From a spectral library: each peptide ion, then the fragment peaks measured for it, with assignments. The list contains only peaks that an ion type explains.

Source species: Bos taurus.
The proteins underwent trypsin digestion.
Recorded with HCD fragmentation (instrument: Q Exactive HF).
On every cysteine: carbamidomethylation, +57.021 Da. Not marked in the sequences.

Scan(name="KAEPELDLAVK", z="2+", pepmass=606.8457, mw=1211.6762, msms=[(147.113,72,"y(1)"),(311.170,28,"b(3)-H2O"),(329.182,42,"b(3)"),(430.299,24,"y(4)"),(787.448,25,"y(7)"),(884.505,100,"y(8)"),(967.502,37,"b(9)"),(1013.549,35,"y(9)"),(1084.574,42,"y(10)")])
Estimated probability: 0.99

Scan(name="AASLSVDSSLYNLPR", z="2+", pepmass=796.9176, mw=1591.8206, msms=[(173.128,23,"int. SL-CO"),(187.107,84,"int. SV"),(201.124,21,"int. SL"),(212.103,22,"b(3)-H2O"),(230.114,36,"b(3)"),(272.172,93,"y(2)"),(325.188,15,"b(4)-H2O"),(662.357,25,"y(5)"),(787.910,18,"parent-H2O++"),(862.473,27,"y(7)"),(949.505,41,"y(8)"),(1064.545,100,"y(9)"),(1163.597,62,"y(10)"),(1250.647,74,"y(11)")])
Estimated probability: 0.99

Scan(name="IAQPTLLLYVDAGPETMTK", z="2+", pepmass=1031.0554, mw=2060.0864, msms=[(157.134,11,"a(2)"),(185.128,23,"b(2)"),(294.179,16,"int. PTL-H2O"),(312.192,25,"int. PTL"),(313.187,28,"b(3)"),(425.276,32,"int. PTLL"),(480.248,10,"y(4)"),(538.361,23,"int. PTLLL"),(624.372,28,"b(6)"),(701.421,12,"int. PTLLLY"),(706.346,20,"y(6)"),(737.453,25,"b(7)"),(763.365,37,"y(7)"),(834.399,49,"y(8)"),(850.540,14,"b(8)"),(874.962,11,"y(16)++"),(929.983,16,"y(17)-H2O++"),(949.427,50,"y(9)"),(1048.496,50,"y(10)"),(1211.560,100,"y(11)"),(1324.645,65,"y(12)"),(1437.729,55,"y(13)"),(1550.804,12,"y(14)"),(1748.918,60,"y(16)")])
Estimated probability: 0.99

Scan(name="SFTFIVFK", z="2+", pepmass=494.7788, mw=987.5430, msms=[(147.113,13,"y(1)"),(207.113,100,"a(2)"),(235.108,25,"b(2)"),(294.181,27,"y(2)"),(362.206,13,"int. TFI"),(393.250,16,"y(3)"),(461.279,8,"int. TFIV"),(653.401,11,"y(5)"),(754.450,44,"y(6)")])
Estimated probability: 0.99